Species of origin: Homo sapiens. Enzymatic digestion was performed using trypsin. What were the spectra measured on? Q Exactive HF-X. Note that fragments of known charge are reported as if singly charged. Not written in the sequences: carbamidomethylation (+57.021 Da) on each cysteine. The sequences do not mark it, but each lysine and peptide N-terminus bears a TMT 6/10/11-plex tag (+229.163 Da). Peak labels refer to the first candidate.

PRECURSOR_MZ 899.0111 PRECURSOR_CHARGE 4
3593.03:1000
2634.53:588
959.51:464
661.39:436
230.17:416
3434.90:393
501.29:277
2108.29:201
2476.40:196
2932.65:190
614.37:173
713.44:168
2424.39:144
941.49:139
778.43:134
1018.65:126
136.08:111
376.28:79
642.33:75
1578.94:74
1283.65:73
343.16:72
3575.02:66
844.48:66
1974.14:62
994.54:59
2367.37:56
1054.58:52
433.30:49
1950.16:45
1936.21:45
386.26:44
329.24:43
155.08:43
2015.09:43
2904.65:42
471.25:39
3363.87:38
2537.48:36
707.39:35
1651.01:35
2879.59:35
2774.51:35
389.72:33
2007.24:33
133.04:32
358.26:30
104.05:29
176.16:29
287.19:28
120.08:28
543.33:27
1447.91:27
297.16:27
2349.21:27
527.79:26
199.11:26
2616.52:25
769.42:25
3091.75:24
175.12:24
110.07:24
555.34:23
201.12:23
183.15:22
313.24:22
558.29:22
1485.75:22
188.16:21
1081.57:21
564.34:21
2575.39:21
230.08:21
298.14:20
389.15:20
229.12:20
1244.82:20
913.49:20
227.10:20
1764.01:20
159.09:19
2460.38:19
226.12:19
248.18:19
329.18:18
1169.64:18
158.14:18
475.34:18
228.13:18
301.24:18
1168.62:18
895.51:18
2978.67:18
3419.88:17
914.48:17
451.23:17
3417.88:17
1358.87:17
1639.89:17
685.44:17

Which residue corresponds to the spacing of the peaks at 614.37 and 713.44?
Between the peaks lies a gap of 99.07, matching valine (V), for which the residue mass is 99.07.

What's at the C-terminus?
Lysine, K.

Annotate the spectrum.
precursor: 3593.03
y19: 2634.53
b7: 959.51
y4: 661.39
intact tag: 230.17
b3: 501.29
y13: 2108.29
b22: 2932.65
b4: 614.37
b5: 713.44
y17: 2424.39
b7-H2O: 941.49
y5: 1018.65
immonium Y: 136.08
y1: 376.28
y10: 1578.94
b6: 844.48
y16: 2367.37
y2: 433.30
y11: 1936.21
b2: 386.26
b16: 2015.09
a22: 2904.65
y18: 2537.48
y12: 2007.24
a2: 358.26
immonium M: 104.05
b1: 287.19
b19: 2349.21
y19-H2O: 2616.52
DI-CO internal: 201.12
b13: 1485.75
y3: 564.34
b21: 2575.39
DI internal: 229.12
y7: 1244.82
b9: 1169.64
NL internal: 228.13
y8: 1358.87
a5: 685.44

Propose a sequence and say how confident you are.
GVDIVMDPLGGSDTAKGYNLLKPMGK
P(correct): 99%

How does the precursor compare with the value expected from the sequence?
m/z calculated: 899.0118. Resulting error: -0.7 ppm.

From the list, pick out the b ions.
b1, b2, b3, b4, b5, b6, b7, b9, b13, b16, b19, b21 and b22.

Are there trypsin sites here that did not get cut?
The enzyme failed to cut after K16, giving a count of 1.

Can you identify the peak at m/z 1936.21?
m/z 1936.21: y11, the last 11 residues (KGYNLLKPMGK), charge 1+.